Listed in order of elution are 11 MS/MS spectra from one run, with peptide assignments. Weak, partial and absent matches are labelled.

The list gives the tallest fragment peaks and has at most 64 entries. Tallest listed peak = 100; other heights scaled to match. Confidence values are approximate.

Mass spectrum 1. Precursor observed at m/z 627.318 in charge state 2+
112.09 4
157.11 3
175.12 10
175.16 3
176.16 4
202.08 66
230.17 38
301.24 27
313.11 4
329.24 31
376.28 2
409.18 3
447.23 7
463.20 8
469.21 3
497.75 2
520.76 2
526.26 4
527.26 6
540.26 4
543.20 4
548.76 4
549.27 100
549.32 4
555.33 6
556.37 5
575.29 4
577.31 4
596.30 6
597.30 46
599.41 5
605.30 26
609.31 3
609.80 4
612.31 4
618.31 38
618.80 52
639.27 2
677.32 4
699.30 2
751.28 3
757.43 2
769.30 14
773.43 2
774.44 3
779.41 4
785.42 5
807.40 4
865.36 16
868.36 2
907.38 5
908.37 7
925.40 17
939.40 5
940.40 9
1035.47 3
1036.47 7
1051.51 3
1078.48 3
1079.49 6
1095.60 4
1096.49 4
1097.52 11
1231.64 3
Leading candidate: (+229.16)-VPETESQGR with a sodium ion in place of a proton (+21.982 Da) (unlocalised), probability 90%
Interpreted peaks: p-17(2+) at 618.80, p-18(2+) at 618.31, intact tag at 230.17, b1 at 329.24, a1 at 301.24, y8 at 925.40, y1 at 175.12, y8(2+) at 463.20, y8-17 at 908.37, y4 at 447.23, y8-18 at 907.38, b3 at 577.31, imm(R-17) at 112.09, b5 at 807.40, y6 at 677.32, a5 at 779.41, a3 at 549.32, y1-18 at 157.11

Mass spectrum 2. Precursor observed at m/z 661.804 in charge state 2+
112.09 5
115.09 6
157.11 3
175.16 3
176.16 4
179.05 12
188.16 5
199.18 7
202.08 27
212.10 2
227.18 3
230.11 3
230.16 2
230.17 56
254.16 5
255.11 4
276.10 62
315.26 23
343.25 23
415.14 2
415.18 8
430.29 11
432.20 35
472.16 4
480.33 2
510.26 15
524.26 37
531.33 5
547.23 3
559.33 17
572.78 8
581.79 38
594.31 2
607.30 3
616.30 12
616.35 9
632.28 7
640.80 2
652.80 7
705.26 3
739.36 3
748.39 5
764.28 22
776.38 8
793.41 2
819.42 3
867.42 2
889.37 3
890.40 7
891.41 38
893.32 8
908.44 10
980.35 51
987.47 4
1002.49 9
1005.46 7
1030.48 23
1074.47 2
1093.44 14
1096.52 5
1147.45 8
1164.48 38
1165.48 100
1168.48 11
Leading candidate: (+229.16)-ISEGC(+57.02)DRPC(+57.02), probability 99%
Formula: C49[13C]4H88N15[15N]O19S2
Monoisotopic mass: 1321.5958 Da
Share of listed intensity explained: 55%
Bond coverage: 8 of 8
Peptide ends: one end was not made by the enzyme
Interpreted peaks: y2 at 276.10, intact tag at 230.17, y8 at 980.35, b6 at 891.41, b7(2+) at 524.26, y3 at 432.20, b1 at 343.25, a1 at 315.26, b7-17 at 1030.48, y6 at 764.28, b3 at 559.33, y1 at 179.05, b2 at 430.29, b4 at 616.35, y3-17 at 415.18, b5 at 776.38, b8(2+) at 572.78, y7 at 893.32, p-18(2+) at 652.80, internal-RP at 254.16, a5 at 748.39, a3 at 531.33, imm(R-17) at 112.09, y4 at 547.23

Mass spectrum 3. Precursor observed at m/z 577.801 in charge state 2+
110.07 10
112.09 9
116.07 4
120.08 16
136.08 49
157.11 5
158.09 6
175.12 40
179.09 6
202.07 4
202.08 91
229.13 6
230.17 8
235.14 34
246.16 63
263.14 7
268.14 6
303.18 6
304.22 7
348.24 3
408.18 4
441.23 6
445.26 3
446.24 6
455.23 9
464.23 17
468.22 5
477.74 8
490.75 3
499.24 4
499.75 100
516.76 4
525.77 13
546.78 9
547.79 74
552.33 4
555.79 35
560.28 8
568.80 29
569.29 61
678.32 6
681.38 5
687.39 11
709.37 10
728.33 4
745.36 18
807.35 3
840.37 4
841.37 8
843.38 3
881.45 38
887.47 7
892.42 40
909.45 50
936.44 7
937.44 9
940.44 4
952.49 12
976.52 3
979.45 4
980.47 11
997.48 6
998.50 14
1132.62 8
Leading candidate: (+229.16)-TNIEAEAR and a sodium ion in place of a proton (+21.982 Da), position not fixed by the fragments, probability 45%; alternatively (+229.16)-TNLEAEAR + a sodium ion in place of a proton (+21.982 Da) (site open), probability 45%
The I/L forms fit the peaks equally well.
Interpreted peaks (best match): y2 at 246.16, p-17(2+) at 569.29, b6 at 909.45, y1 at 175.12, b6-17 at 892.42, a6 at 881.45, p-18(2+) at 568.80, b4 at 687.39, imm(R-17) at 112.09, intact tag at 230.17, y1-17 at 158.09, y2-17 at 229.13, y1-18 at 157.11, y4 at 468.22, b2 at 445.26

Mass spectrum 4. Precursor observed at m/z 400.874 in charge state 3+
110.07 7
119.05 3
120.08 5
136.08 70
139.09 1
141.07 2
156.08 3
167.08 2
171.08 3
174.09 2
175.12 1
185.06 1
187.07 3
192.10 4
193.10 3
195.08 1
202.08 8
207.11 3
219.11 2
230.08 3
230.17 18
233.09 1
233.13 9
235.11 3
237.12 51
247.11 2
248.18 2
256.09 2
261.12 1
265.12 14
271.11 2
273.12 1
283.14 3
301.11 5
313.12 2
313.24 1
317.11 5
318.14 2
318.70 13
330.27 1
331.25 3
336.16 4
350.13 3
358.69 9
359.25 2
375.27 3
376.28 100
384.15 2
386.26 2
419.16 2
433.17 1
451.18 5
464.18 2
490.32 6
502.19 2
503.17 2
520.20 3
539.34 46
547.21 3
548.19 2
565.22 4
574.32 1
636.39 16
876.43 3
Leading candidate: TYADNPYK(+229.16), probability 99%
Formula: C52[13C]4H82N11[15N]O17
Monoisotopic mass: 1199.6025 Da
Share of listed intensity explained: 78%
Bond coverage: 6 of 7
Interpreted peaks: y1 at 376.28, imm(Y) at 136.08, a2 at 237.12, y2 at 539.34, intact tag at 230.17, y3 at 636.39, b2 at 265.12, y3(2+) at 318.70, internal-PY-28 at 233.13, internal-ADN at 301.11, b4 at 451.18, b5 at 565.22, b3 at 336.16, internal-YA-28 at 207.11, internal-DN at 230.08, internal-AD at 187.07, b5-18 at 547.21, internal-YAD at 350.13, internal-YA at 235.11, y1-17 at 359.25, internal-YADN at 464.18, b2-18 at 247.11, b3-18 at 318.14, internal-PY at 261.12, b4-18 at 433.17

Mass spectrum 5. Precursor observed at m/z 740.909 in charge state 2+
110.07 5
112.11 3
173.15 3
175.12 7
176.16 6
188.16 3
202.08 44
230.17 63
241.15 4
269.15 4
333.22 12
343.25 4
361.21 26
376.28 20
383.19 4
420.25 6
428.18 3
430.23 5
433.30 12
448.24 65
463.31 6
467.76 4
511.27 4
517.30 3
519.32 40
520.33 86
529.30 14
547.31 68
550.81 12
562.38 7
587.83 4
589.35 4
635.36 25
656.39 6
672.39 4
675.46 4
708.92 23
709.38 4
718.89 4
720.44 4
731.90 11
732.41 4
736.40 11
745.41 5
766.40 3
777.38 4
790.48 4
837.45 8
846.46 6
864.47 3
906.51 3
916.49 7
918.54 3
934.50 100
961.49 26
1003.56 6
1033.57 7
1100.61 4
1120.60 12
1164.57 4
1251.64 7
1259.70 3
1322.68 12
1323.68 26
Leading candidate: (+229.16)-MSVPTTN(+0.98)SGK(+229.16), probability 99%
Formula: C57[13C]8H111N13[15N]2O21S
Monoisotopic mass: 1479.8009 Da
Share of listed intensity explained: 70%
Bond coverage: 9 of 9
Interpreted peaks: y7 at 934.50, y3 at 520.33, b3 at 547.31, b2 at 448.24, intact tag at 230.17, a3 at 519.32, b1 at 361.21, b7 at 961.49, y4 at 635.36, y1 at 376.28, b3-18 at 529.30, y9 at 1120.60, y2 at 433.30, a1 at 333.22, p-18(2+) at 731.90, y5 at 736.40, y6 at 837.45, y7-18 at 916.49, y8 at 1033.57, a2 at 420.25, b6 at 846.46, b5 at 745.41, b2-18 at 430.23, y7(2+) at 467.76

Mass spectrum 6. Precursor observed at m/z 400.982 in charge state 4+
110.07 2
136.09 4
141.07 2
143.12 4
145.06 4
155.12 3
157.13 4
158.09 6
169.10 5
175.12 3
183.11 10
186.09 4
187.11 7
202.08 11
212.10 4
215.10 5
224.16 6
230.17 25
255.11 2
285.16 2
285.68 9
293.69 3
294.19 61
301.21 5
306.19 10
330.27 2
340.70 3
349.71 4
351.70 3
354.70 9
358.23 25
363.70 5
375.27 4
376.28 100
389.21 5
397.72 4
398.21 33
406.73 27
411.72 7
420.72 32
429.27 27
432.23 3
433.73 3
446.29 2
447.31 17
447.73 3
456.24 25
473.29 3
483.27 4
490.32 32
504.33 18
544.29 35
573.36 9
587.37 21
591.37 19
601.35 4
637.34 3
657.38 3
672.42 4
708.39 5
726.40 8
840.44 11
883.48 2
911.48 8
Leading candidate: (+229.16)-AGADLS(-18.01)NAVSGAK(+229.16), probability 90%
Formula: C63[13C]8H119N17[15N]2O22
Monoisotopic mass: 1599.8986 Da
Share of listed intensity explained: 51%
Bond coverage: 12 of 12
Interpreted peaks: y1 at 376.28, b4 at 544.29, b3 at 429.27, intact tag at 230.17, b2 at 358.23, y4 at 591.37, y3 at 504.33, y2 at 447.31, b7 at 840.44, internal-LS(-18.01) at 183.11, y4-18 at 573.36, b8 at 911.48, b6 at 726.40, internal-VS at 187.11, internal-NA-28 at 158.09, y2(2+) at 224.16, b6-18 at 708.39, b1 at 301.21, internal-VS-18 at 169.10, internal-NA at 186.09, internal-SG at 145.06, y5-18 at 672.42, b5 at 657.38, internal-LS(-18.01)-28 at 155.12, internal-NAV at 285.16, a8 at 883.48, internal-S(-18.01)NA at 255.11

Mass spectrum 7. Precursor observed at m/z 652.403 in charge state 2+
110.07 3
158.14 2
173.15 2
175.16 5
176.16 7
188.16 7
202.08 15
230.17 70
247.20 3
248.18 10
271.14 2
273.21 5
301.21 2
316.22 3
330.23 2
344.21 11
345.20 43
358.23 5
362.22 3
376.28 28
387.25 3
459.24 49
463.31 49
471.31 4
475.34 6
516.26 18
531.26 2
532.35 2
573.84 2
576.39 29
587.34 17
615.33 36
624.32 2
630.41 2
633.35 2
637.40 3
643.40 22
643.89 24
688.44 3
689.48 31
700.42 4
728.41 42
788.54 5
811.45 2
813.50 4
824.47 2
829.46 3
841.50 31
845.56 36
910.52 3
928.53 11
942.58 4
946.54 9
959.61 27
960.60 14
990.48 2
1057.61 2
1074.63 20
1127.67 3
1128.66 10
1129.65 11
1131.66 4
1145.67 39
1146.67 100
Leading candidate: (+229.16)-NN(+0.98)GVLISK(+229.16), probability 90%; alternatively (+229.16)-N(+0.98)NGVLISK(+229.16), probability 10%
These differ only in where the modification sits.
Formula: C52[13C]8H104N12[15N]2O17
Monoisotopic mass: 1302.7913 Da
Share of listed intensity explained: 59%
Bond coverage: 7 of 7
Interpreted peaks (best match): intact tag at 230.17, b2 at 459.24, y2 at 463.31, b5 at 728.41, b4 at 615.33, y6 at 845.56, y4 at 689.48, b6 at 841.50, y3 at 576.39, y1 at 376.28, p-17(2+) at 643.89, p-18(2+) at 643.40, b3 at 516.26, a4 at 587.34, y7 at 960.60, b7 at 928.53, b1 at 344.21, y5 at 788.54, a5 at 700.42, a6 at 813.50, y7-18 at 942.58, a1 at 316.22, b7-18 at 910.52, b6-17 at 824.47

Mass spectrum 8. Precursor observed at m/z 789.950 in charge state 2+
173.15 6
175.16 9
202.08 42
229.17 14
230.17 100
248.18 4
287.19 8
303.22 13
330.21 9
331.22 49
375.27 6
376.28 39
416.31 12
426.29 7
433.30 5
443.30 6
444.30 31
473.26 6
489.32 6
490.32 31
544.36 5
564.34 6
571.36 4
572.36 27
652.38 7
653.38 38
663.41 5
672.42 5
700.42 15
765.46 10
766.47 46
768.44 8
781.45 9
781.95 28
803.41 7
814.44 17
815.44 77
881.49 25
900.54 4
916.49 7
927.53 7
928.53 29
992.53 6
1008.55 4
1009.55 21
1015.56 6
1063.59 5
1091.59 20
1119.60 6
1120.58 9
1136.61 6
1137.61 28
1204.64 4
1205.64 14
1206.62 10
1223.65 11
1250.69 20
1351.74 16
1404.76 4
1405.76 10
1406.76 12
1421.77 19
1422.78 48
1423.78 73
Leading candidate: (+229.16)-QDTGTAIVMGK(+229.16), probability 80%
Interpreted peaks: intact tag at 230.17, y1 at 376.28, p-17(2+) at 781.45, b7 at 916.49, b6 at 803.41, b8 at 1015.56, y3 at 564.34, b2 at 473.26, y2 at 433.30, y4 at 663.41, y10-17 at 1204.64

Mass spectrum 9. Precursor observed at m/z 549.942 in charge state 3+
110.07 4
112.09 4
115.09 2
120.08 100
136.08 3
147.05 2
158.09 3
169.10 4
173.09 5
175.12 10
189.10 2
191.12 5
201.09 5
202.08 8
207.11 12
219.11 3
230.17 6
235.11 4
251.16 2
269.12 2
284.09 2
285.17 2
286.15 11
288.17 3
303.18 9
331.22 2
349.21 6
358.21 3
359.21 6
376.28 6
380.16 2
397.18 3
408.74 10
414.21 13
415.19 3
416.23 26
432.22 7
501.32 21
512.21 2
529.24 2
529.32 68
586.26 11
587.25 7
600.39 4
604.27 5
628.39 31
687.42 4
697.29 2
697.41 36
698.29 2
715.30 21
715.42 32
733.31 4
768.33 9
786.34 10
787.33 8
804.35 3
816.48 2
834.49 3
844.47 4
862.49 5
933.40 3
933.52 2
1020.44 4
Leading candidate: no confident match

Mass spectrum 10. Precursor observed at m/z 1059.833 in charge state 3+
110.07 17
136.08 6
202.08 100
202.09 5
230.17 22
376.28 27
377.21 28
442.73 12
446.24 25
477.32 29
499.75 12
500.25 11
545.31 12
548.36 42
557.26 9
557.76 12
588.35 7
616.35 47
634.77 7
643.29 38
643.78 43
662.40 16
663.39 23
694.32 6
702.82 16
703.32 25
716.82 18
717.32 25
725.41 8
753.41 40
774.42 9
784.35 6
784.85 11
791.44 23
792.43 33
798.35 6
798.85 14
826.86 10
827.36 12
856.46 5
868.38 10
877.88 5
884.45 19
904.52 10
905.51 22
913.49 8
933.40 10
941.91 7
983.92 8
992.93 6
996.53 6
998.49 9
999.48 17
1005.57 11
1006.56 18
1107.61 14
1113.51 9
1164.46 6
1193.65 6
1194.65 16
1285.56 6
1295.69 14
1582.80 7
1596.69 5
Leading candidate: (+229.16)-TDVAHMNN(+0.98)GDFYGTETSTTLEN(+0.98)ATK(+229.16), probability 90%; alternatively (+229.16)-TDVAHMN(+0.98)NGDFYGTETSTTLEN(+0.98)ATK(+229.16), probability 10%
These differ only in where the modification sits.
Formula: C129[13C]8H211N31[15N]2O51S
Monoisotopic mass: 3176.4861 Da
Share of listed intensity explained: 69%
Bond coverage: 21 of 24
Interpreted peaks (best match): b4 at 616.35, b10(2+) iso1 at 643.78, y3 at 548.36, b5 at 753.41, b10(2+) at 643.29, y5 at 792.43, y2 at 477.32, b5(2+) at 377.21, y1 at 376.28, b11(2+) iso1 at 717.32, b2 at 446.24, y4 at 663.39, intact tag at 230.17, y6 at 905.51, b6 at 884.45, y7 at 1006.56, b11(2+) at 716.82, imm(H) at 110.07, y9 at 1194.65, y10 at 1295.69, y8 at 1107.61, b13(2+) iso1 at 827.36, b3 at 545.31, b6(2+) at 442.73, b7(2+) at 499.75, b14-18(2+) at 868.38, b15-17(2+) at 933.40, b13(2+) at 826.86, b8 at 1113.51, y5-18 at 774.42, b8(2+) at 557.26, b7 at 998.49, b16-17(2+) at 983.92, a5 at 725.41, a4 at 588.35, b15(2+) at 941.91, y13 at 1582.80, b10-17(2+) at 634.77, b10 at 1285.56, imm(Y) at 136.08, b12(2+) at 798.35, a6 at 856.46

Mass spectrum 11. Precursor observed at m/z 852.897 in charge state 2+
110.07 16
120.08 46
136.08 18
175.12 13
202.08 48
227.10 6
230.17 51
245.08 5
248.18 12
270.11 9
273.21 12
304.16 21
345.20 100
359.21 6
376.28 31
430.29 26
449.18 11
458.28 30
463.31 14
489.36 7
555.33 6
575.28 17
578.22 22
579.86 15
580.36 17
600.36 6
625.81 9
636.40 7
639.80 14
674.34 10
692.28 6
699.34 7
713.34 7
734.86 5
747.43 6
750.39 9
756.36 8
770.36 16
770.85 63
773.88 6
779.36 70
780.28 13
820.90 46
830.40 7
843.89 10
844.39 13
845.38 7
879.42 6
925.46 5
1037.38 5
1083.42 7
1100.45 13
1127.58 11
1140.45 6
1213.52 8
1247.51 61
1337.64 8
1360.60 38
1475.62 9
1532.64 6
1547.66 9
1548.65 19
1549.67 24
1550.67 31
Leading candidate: (+229.16)-DIPIQESDEFNF with a sodium ion in place of a proton (+21.982 Da); the site is not settled, probability 90%
Interpreted peaks: b1 at 345.20, y10 at 1247.51, intact tag at 230.17, imm(F) at 120.08, y11 at 1360.60, b2 at 458.28, a2 at 430.29, y4 at 578.22, y6 at 780.28, p-17(2+) at 844.39, b8 at 1127.58, p-18(2+) at 843.89, b3 at 555.33, y8 at 1037.38

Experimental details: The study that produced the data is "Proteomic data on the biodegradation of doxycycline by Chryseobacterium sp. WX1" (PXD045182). organism=Chryseobacterium sp. P567. Recorded for this sample: strain: WX1; material: cells; time: 24 h; medium: doxycycline degradation medium. Digestion protease: trypsin. Fragmentation: HCD; instrument: Orbitrap Exploris 480.